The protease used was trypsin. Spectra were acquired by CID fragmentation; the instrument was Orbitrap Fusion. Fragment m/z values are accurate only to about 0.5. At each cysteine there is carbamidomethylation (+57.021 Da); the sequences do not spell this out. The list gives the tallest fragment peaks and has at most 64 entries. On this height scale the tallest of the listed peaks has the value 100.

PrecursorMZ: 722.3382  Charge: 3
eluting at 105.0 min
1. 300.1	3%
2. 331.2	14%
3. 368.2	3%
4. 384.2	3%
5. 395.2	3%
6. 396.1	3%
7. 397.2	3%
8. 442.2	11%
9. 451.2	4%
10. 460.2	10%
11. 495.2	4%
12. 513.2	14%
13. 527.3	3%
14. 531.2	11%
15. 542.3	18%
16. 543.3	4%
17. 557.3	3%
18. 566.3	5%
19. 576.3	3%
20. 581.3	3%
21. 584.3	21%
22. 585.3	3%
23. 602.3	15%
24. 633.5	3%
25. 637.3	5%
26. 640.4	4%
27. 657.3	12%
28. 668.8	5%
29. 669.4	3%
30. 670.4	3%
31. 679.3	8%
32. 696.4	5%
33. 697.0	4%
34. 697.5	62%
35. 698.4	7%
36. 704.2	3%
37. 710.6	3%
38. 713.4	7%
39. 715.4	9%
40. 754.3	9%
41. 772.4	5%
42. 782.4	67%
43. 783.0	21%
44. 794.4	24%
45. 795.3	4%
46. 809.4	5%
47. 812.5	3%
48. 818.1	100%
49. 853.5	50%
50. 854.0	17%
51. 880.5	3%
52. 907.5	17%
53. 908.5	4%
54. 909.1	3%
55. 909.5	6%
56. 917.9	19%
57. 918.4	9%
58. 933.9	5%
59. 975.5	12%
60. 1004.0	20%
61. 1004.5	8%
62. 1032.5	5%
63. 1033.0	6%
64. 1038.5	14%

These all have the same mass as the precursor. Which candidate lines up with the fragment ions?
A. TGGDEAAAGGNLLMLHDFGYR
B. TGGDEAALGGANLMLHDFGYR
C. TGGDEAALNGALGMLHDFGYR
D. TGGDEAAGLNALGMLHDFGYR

Which one? B, TGGDEAALGGANLMLHDFGYR. A count of matched b and y ions gives 19 for A, 24 for B, 21 for C and 22 for D.

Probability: 0.99
Assignments: {"331.2": "b4", "395.2": "y3", "442.2": "b5-H2O", "460.2": "b5", "513.2": "b6-H2O", "531.2": "b6", "542.3": "y4", "543.3": "y4 13C", "576.3": "y9(2+)", "584.3": "b7-H2O", "585.3": "b7-H2O 13C", "602.3": "b7", "633.5": "y10(2+)", "657.3": "y5", "697.5": "y12(2+)", "715.4": "b8", "754.3": "b9-H2O", "772.4": "b9", "782.4": "y14(2+)", "794.4": "y6", "795.3": "y6 13C", "812.5": "b17(2+)", "818.1": "y15(2+)", "853.5": "y16(2+)", "907.5": "y7", "908.5": "y7 13C", "917.9": "y17(2+)", "975.5": "y18(2+)", "1004.0": "y19(2+)", "1038.5": "y8"}